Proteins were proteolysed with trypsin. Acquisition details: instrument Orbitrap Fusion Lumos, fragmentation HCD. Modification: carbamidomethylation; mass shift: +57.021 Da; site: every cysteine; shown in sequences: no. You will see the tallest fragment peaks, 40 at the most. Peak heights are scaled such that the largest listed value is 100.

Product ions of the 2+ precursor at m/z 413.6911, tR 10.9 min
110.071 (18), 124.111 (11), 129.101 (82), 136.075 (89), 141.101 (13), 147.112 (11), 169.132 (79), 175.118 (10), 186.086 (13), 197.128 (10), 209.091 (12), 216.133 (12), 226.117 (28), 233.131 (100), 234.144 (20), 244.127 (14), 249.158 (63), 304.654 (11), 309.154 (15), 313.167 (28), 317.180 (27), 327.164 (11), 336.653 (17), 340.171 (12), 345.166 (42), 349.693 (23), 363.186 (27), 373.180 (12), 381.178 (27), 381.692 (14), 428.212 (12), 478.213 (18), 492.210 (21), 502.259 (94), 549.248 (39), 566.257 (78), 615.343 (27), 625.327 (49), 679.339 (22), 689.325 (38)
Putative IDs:
#1 M(+15.99)LGQM(+15.99)SK 0.99
Matched intensity: 45%
Precursor neutral mass: 825.368 Da
Residues the ladder does not order: G3-Q4
Peaks accounted for:
mz,ion
129.101,y1-H2O
147.112,y1
197.128,b2-CH4SO
216.133,y2-H2O
233.131,a2
234.144,y2
317.180,y3-CH4SO
340.171,y6 2+
381.178,y3
381.692,parent-CH4SO 2+
492.210,y4-NH3
502.259,y5-CH4SO
566.257,y5
615.343,y6-CH4SO
679.339,y6